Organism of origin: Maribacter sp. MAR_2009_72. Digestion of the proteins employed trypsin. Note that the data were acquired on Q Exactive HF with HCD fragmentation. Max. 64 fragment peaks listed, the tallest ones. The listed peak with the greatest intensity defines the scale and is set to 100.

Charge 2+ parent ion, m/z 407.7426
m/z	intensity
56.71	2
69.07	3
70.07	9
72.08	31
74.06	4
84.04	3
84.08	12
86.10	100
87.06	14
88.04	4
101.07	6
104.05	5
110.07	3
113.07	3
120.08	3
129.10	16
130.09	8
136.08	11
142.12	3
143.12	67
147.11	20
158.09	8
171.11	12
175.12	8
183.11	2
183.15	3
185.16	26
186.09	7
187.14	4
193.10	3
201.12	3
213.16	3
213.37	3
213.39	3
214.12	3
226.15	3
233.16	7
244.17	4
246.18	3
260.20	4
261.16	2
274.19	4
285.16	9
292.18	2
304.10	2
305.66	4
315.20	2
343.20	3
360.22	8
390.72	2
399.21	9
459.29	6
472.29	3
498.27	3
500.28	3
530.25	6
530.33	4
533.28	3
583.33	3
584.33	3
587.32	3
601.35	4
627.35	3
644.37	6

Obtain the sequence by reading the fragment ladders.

The precursor is at m/z 407.7426, its charge is 2+, and its neutral mass is 813.471 Da.

y ladder from the C-terminus, baseline water + proton = 19.018:
y1 147.11: +128.09 = K
y2 246.18: +99.07 = V
y3 360.22: +114.04 = N
y4 459.29: +99.07 = V
y5 530.33: +71.04 = A
y6 644.37: +114.04 = N
From the final y ion to the full peptide (MH+): 170.11 = a gap consistent with A + V, or G + L/I

b series, N-terminal end first, starting from the mass of a proton (1.007):
b2 171.11: +170.10 = a gap consistent with A + V, or G + L/I
b3 285.16: +114.05 = N

These singly charged ions give only part of the sequence: (170.10 Da)NAVNVK.

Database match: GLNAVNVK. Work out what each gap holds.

- GL: calculated 170.106, observed 170.10
The peptide's calculated mass is 813.471 Da.

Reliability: 99%
Assignments: [(86.10, "Imm-L/I"), (143.12, "a2"), (72.08, "Imm-V"), (147.11, "y1"), (129.10, "y1-H2O"), (87.06, "Imm-N"), (84.08, "Imm-K-NH3"), (171.11, "b2"), (285.16, "b3"), (360.22, "y3"), (130.09, "y1-NH3"), (158.09, "int(NA-CO)"), (186.09, "int(NA)"), (459.29, "y4"), (644.37, "y6"), (530.33, "y5"), (246.18, "y2"), (214.12, "int(VN)"), (627.35, "y6-NH3"), (343.20, "y3-NH3")]